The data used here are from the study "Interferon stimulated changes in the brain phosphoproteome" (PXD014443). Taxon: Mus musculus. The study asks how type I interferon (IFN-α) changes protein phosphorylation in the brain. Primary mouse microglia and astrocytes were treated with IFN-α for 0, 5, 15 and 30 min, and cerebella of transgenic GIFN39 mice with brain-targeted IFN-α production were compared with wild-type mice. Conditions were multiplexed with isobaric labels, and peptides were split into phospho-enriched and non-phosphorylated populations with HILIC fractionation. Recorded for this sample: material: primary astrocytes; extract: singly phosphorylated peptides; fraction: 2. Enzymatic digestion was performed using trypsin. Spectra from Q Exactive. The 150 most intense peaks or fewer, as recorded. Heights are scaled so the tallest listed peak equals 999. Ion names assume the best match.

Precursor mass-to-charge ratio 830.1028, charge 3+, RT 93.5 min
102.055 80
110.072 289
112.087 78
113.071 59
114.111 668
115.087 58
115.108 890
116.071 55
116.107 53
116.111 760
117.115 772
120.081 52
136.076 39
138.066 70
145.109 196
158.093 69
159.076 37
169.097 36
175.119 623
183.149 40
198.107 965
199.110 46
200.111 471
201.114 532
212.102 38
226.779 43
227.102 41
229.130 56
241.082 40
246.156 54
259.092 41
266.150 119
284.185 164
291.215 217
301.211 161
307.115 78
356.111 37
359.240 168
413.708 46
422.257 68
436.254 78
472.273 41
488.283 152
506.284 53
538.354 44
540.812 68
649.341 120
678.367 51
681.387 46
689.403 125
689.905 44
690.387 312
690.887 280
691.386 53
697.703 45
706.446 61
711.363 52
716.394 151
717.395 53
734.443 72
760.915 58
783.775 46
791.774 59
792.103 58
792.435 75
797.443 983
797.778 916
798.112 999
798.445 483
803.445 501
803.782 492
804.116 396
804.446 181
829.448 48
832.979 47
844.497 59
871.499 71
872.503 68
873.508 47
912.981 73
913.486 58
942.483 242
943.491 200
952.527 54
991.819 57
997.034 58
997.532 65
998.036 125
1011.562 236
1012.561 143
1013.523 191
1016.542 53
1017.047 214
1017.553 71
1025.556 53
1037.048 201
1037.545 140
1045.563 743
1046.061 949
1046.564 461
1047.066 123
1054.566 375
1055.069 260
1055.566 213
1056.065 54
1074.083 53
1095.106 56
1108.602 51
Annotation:
y1 175.12
y2 246.16
y3 359.24
y4 488.28
y6 716.39
y8 942.48
y9 1013.52
y12++ 690.39
b1 301.21
b6 734.44
b7 871.50
b7++ 436.25
y1-NH3 158.09
y2-NH3 229.13
y12-H2O++ 681.39
y17-H3PO4++ 912.98
y19-H3PO4++ 997.03
y20-H3PO4++ 1045.56
b9-H3PO4 1011.56
b9-H3PO4++ 506.28
b10-H3PO4 1108.60
b12-H3PO4++ 689.40
b18-H3PO4++ 1016.54
a6 706.45
precursor-H3PO4+++ 797.44
int. PA 169.10
int. PE-CO 199.11
int. PE 227.10
int. EE-H2O 241.08
int. EE 259.09
int. PPA 266.15
Imm-E 102.06
Imm-H 110.07
Imm-R-NH3 112.09
cleaved tag 145.11
reporter ion 114.11
reporter ion 115.11
reporter ion 116.11
reporter ion 116.11
reporter ion 117.12
b12-H3PO4++ isotope 689.91
y12++ isotope 690.89
y12++ 2nd isotope 691.39
y6 isotope 717.40
precursor-H3PO4+++ isotope 797.78
precursor-H3PO4+++ 2nd isotope 798.11
precursor-H3PO4+++ 3rd isotope 798.45
b7 isotope 872.50
b7 2nd isotope 873.51
y17-H3PO4++ isotope 913.49
y8 isotope 943.49
y19-H3PO4++ isotope 997.53
y19-H3PO4++ 2nd isotope 998.04
b9-H3PO4 isotope 1012.56
y20-H3PO4++ isotope 1046.06
y20-H3PO4++ 2nd isotope 1046.56
y20-H3PO4++ 3rd isotope 1047.07
Plausible peptides:
1. [iTRAQ4plex]-RPPAPAHAS[Phospho]PIRAPEVEELAR (99%)
Intensity explained: 66%; Bond coverage: 11 of 20; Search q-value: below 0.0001; Protein's organism: Mus musculus; Measured neutral mass: 2487.287 Da; Residues the ladder does not order: P2-A6, A8-S9, P10-R12, P14-E15, V16-E17